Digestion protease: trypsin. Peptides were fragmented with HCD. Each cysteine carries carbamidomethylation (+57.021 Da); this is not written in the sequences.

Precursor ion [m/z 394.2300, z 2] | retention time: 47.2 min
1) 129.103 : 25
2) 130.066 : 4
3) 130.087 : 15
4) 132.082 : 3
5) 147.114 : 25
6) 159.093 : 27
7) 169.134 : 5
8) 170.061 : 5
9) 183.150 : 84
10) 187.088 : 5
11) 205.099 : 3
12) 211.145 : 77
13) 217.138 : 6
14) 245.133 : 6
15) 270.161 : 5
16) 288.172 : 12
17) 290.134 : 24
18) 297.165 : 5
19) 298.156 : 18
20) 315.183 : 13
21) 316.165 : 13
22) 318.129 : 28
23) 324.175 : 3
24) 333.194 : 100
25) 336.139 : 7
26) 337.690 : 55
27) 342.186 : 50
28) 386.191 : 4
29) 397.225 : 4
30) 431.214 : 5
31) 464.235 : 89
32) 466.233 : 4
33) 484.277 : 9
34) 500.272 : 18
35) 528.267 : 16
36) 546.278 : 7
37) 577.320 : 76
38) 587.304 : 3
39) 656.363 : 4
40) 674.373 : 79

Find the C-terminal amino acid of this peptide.
Lysine [K].

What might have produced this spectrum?
IPLMWK, probability 90%

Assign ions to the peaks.
147.11 y1
333.19 y2
464.24 y3
577.32 y4
674.37 y5
337.69 y5(2+)
211.15 b2
129.10 y1-H2O
130.09 y1-NH3
315.18 y2-H2O
316.17 y2-NH3
183.15 a2
217.14 int. LM-CO
245.13 int. LM
290.13 int. MW-CO
318.13 int. MW
342.19 int. PLM
431.21 int. LMW
528.27 int. PLMW
159.09 imm(W)

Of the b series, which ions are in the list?
b2.

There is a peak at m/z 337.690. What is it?
At m/z 337.690 the ion is y5(2+), which denotes the last 5 residues (PLMWK), charge 2+.

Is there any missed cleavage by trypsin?
No missed cleavages.